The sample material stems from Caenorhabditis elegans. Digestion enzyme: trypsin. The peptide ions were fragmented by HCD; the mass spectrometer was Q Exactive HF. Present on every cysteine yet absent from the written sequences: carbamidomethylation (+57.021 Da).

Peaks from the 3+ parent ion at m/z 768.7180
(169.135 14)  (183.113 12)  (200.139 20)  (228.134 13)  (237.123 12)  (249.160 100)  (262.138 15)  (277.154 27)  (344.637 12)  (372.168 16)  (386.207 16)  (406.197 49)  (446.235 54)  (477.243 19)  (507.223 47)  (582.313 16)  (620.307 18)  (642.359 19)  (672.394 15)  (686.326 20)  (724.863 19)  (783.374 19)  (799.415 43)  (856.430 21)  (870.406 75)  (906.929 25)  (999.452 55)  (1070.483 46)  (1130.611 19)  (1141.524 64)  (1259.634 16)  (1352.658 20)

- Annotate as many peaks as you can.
  y(2)	262.14
y(4)	507.22
y(5)	620.31
y(6)	783.37
y(7)	870.41
y(8)	999.45
y(9)	1070.48
y(10)	1141.52
y(13)^2	724.86
b(4)	386.21
b(6)	686.33
b(7)	799.42
b(8)	856.43
b(9)^2	477.24
b(11)^2	582.31
internal-KA	200.14
internal-LN	228.13
internal-YL-CO	249.16
internal-YL	277.15
internal-AYH	372.17

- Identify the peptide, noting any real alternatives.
  ADKAYHIGPPLAAESYLNMDK, probability 0.98